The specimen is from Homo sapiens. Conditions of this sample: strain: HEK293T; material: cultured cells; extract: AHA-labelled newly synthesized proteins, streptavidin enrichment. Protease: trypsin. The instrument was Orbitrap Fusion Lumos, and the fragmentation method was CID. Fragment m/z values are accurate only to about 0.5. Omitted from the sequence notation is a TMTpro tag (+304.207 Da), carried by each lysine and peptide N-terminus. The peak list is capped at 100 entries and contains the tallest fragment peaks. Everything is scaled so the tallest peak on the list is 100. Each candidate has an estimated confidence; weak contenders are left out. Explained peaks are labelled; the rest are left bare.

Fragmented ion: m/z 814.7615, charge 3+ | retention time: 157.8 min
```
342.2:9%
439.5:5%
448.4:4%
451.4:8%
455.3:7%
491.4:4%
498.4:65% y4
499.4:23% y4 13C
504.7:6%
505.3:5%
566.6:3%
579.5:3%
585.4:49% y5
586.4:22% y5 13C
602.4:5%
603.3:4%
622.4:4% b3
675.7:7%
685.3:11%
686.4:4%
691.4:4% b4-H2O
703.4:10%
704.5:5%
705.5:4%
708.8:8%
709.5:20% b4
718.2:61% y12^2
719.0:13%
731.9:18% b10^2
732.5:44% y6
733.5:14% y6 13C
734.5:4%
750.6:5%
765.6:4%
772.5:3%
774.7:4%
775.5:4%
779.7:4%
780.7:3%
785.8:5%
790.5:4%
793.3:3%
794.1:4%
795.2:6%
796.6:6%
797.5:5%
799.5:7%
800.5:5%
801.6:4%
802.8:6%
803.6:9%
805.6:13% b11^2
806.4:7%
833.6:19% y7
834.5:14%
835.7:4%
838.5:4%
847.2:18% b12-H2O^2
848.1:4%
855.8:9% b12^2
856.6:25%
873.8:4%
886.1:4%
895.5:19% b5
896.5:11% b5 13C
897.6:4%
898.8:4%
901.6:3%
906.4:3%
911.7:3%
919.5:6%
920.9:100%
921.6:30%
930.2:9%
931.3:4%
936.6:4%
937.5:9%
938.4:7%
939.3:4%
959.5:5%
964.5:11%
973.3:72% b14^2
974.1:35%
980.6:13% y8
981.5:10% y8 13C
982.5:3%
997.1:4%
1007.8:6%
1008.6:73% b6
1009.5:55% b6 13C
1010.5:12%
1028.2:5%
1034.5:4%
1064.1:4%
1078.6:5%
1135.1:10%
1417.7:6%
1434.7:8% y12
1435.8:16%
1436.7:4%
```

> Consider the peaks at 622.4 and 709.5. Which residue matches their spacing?
Gap 87.1: serine (S), residue mass 87.0.

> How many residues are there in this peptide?
18 amino acid residues.

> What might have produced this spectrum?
{"MGESWIPEDLFTFSPILR": "99%"}

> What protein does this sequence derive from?
Heme A synthase COX15 (COX15, Q7KZN9), residues 296 to 313.

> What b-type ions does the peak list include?
b3, b4, b5, b6, b10, b11, b12 and b14.

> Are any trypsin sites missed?
The peptide contains none.

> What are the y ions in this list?
y4, y5, y6, y7, y8 and y12.